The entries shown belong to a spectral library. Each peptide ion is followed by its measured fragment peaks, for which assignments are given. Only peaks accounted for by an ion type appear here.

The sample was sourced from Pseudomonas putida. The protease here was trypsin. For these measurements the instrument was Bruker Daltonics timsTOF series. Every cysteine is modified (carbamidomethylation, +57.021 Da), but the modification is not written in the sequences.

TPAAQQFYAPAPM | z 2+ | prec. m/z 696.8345
247.113	952	y2
318.149	106	y3
368.193	74	internal PAAQ
415.202	298	y4
469.240	80	b5
486.237	57	y5
496.249	59	internal PAAQQ
510.234	55	internal QFYA
579.286	50	b6-H2O
580.274	57	b6-NH3
597.299	121	b6
643.318	110	internal PAAQQF
716.374	46	a7
726.352	76	b7-H2O
744.366	395	b7
889.418	46	b8-H2O
890.411	49	b8-NH3
907.430	490	b8
950.470	84	a9
960.456	90	b9-H2O
961.443	202	b9-NH3
978.466	999	b9
1075.522	72	b10
1128.543	152	b11-H2O
1146.556	614	b11
P(correct): 98%

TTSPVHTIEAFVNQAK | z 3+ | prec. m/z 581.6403
203.105	69	b2
239.116	88	internal HT
272.126	56	b3-H2O
421.221	68	internal SPVH
442.240	47	y4-H2O
443.224	135	y4-NH3
460.249	431	y4
559.320	334	y5
560.797	55	y10(2+)
620.824	74	y11-NH3(2+)
629.332	280	y11(2+)
677.358	142	internal PVHTIE
706.387	312	y6
718.386	267	y13-H2O(2+)
727.393	496	y13(2+)
762.403	331	y14-NH3(2+)
770.908	999	y14(2+)
777.422	421	y7
821.432	177	y15(2+)
906.466	704	y8
966.491	90	b9
1019.547	346	y9
1037.537	64	b10
1120.588	113	y10
P(correct): 99%